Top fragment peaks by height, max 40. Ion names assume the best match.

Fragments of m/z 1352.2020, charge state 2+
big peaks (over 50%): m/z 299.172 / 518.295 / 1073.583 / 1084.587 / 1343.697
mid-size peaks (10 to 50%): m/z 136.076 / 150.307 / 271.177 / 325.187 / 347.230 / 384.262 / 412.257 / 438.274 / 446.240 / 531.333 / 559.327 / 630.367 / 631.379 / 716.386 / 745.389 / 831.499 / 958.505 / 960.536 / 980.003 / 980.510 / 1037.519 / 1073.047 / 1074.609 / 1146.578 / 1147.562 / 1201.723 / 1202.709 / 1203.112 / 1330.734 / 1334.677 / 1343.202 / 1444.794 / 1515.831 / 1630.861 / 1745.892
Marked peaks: 347.23 y3, 518.30 y5, 631.38 y6, 831.50 y8, 960.54 y9, 1201.72 y11, 1330.73 y12, 1444.79 y13, 1515.83 y14, 1630.86 y15, 1745.89 y16, 980.00 y18^2, 1037.52 y19^2, 1073.05 y20^2, 1146.58 y21^2, 1203.11 y22^2, 299.17 b4, 412.26 b5, 559.33 b6, 630.37 b7, 745.39 b8, 958.51 b10, 271.18 a4, 384.26 a5, 531.33 a6, 1343.20 precursor-H2O^2, 1343.70 precursor-NH3^2, 980.51 y18^2 M+1
First choice: AGGILFADNVDDANEKIESLIGNTVK [very high]
Mods: none
Molecular formula: C117H191N31O42
Theoretical neutral mass: 2702.3763 Da
Precursor mass error: +4.9 ppm
Bond coverage: 16 of 25
Neutral mass: 2702.389 Da
Order not fixed by the main ion series: A1-I4, N9-V10, K16-I17, S19-L20, G22-N23, T24-K26

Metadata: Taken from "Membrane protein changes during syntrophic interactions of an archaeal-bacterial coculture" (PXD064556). Species listed for the study: Nitratidesulfovibrio vulgaris str. Hildenborough and Methanococcus maripaludis S2. The sample: treatment: monoculture; material: whole cells; medium: CCMA medium, anaerobic, 37 °C; time: stationary phase. The peptides result from digestion with trypsin. These are HCD spectra acquired on Orbitrap Exploris 480.